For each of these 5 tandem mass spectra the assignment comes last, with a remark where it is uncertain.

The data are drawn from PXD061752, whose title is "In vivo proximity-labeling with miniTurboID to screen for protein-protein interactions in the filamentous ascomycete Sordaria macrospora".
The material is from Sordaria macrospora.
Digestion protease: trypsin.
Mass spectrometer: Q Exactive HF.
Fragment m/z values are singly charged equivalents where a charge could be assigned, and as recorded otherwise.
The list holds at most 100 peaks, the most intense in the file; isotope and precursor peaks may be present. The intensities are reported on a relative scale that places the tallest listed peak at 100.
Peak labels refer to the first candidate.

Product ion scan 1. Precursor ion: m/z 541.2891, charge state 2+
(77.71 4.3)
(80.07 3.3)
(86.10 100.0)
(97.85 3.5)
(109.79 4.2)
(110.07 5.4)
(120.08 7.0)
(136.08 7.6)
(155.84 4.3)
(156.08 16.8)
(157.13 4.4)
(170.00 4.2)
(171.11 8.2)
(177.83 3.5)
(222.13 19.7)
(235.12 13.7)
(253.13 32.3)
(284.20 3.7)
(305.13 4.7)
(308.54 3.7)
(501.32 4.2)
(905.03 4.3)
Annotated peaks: 156.08: y1 +H, 253.13: y2 +P, 171.11: b2 +LG, 284.20: b3 +L, 235.12: y2-18, 86.10: L/I immonium, 110.07: H immonium
What it could be:
#1 LGLATELMPH, probability 65%
#2 anything else, probability 35%

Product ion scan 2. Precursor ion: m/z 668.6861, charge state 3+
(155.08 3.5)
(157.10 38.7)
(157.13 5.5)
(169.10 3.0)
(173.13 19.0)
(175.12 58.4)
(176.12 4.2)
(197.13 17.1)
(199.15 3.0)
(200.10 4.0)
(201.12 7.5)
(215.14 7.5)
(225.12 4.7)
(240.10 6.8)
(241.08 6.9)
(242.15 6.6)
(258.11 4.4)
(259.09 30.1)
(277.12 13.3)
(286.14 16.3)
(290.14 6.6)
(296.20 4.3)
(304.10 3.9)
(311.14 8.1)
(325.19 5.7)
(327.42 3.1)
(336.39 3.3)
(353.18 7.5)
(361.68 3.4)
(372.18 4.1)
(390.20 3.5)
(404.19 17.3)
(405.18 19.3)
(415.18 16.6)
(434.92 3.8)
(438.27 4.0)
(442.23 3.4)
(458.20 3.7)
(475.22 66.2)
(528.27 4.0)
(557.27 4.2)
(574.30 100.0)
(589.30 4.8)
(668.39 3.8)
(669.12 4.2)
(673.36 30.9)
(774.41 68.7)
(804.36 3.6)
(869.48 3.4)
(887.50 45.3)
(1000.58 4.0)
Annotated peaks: 175.12: y1 +R, 290.14: y2 +D, 404.19: y3 +N, 475.22: y4 +A, 574.30: y5 +V, 673.36: y6 +V, 774.41: y7 +T, 887.50: y8 +L, 1000.58: y9 +I, 157.10: b2 +GV, 286.14: b3 +E, 415.18: b4 +E, 528.27: b5 +I, 804.36: b7 +FE, 458.20: y4-17, 557.27: y5-17, 869.48: y8-18, 173.13: int. TV-28, 197.13: int. LT-18, 200.10: int. QA, 201.12: int. TV, 215.14: int. LT, 240.10: int. EQ-18, 241.08: int. EE-18, 258.11: int. EQ, 259.09: int. EE, 277.12: int. FE, 372.18: int. EEI, 390.20: int. EIF, 405.18: int. FEQ, 442.23: int. EQAI, 176.12: y1 M+1
What it could be:
#1 GVEEIFEQAILTVVANDR as its M+1 isotope, probability 99%

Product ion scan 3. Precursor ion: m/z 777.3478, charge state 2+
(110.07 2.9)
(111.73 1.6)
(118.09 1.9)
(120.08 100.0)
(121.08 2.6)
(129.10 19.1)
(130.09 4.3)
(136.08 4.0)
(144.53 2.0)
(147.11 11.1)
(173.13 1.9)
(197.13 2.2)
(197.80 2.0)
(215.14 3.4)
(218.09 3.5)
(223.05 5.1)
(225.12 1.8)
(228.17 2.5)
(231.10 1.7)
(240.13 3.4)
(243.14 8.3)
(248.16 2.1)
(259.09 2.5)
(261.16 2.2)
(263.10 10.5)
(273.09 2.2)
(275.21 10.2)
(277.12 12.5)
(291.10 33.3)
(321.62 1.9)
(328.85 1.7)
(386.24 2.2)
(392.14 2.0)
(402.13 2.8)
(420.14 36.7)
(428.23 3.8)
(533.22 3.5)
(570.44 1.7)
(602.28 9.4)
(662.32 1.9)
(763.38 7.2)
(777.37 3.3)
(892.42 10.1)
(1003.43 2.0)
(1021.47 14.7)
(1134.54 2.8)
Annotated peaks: 147.11: y1 +K, 275.21: y2 +K, 662.32: y5 +EEE, 763.38: y6 +T, 892.42: y7 +E, 1021.47: y8 +E, 1134.54: y9 +L, 291.10: b2 +(fo)-DF, 420.14: b3 +E, 533.22: b4 +L, 129.10: y1-18, 130.09: y1-17, 386.24: y3-18, 273.09: b2-18, 402.13: b3-18, 263.10: a2, 392.14: a3, 215.14: int. EL-28, 225.12: int. EL-18, 231.10: int. ET, 243.14: int. EL, 259.09: int. EE, 277.12: int. FE, 120.08: F immonium, 121.08: F immonium M+1
What it could be:
#1 (fo)-DFELEETEEEKK, probability 85%
#2 anything else, probability 15%

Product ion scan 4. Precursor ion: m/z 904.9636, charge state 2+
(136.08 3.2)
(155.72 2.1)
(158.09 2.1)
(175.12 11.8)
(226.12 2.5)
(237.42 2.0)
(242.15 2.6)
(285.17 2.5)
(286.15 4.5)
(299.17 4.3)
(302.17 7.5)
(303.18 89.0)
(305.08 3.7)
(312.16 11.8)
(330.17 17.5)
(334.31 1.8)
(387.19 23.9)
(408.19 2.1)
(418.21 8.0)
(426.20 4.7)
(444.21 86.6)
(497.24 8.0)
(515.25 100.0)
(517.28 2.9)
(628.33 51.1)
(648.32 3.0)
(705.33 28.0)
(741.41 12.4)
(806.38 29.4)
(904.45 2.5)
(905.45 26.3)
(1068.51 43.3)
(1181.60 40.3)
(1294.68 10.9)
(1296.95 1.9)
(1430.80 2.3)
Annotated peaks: 175.12: y1 +R, 303.18: y2 +Q, 418.21: y3 +D, 517.28: y4 +V, 648.32: y5 +M, 705.33: y6 +G, 806.38: y7 +T, 1068.51: y9 +YV, 1181.60: y10 +L, 1294.68: y11 +I, 330.17: b3 +(fo)-STL, 387.19: b4 +G, 444.21: b5 +G, 515.25: b6 +A, 628.33: b7 +I, 741.41: b8 +L, 158.09: y1-17, 285.17: y2-18, 286.15: y2-17, 312.16: b3-18, 426.20: b5-18, 497.24: b6-18, 302.17: a3, 242.15: int. GAI, 299.17: int. LGGA, 136.08: Y immonium
What it could be:
#1 (fo)-STLGGAILYVTGMVDQR, probability 90%

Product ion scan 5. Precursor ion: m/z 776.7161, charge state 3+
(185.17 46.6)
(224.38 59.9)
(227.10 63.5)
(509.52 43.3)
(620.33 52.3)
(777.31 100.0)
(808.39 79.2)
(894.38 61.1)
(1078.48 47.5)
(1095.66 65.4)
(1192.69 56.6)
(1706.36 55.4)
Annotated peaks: 620.33: y6, 808.39: y8 +GM, 227.10: b2 +PE, 894.38: b7
What it could be:
#1 PEFDLEYIALVTEGMSGSELK, probability 60%
#2 anything else, probability 40%